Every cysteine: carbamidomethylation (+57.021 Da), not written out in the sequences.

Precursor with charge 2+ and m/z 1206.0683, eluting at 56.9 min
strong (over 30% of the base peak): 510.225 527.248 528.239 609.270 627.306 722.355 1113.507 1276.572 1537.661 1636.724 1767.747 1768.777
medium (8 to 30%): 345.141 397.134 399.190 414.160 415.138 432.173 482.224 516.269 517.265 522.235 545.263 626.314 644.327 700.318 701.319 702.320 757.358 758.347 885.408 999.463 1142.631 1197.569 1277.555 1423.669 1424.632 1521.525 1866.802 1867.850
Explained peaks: 522.24 (y4), 609.27 (y5), 722.36 (y6), 885.41 (y7), 999.46 (y8), 1113.51 (y9), 1276.57 (y10), 1537.66 (y12), 1636.72 (y13), 345.14 (b3), 432.17 (b4), 545.26 (b5), 644.33 (b6), 414.16 (b4-H2O), 415.14 (b4-NH3), 527.25 (b5-H2O), 528.24 (b5-NH3), 626.31 (b6-H2O), 627.31 (b6-NH3), 757.36 (b7-H2O), 758.35 (b7-NH3), 517.27 (a5)
Best hit: QTDSLVMVNFYNNYISCTNK, very strong
Molecular formula: C104H159N27O35S2; Theoretical neutral mass: 2410.0933 Da; Share of listed intensity explained: 62%; Protein: Dipeptidase 1 (DPEP1, P16444); Location: 258-277; Observed mass: 2410.122 Da; Order taken from the database: Q1-D3, N9-F10, C17-K20

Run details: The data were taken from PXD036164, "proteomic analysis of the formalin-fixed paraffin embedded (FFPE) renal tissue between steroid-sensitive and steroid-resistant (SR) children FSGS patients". Sample source (organism): Homo sapiens. Protein digestion was performed with trypsin. MS instrument: Q Exactive HF | fragmentation: HCD.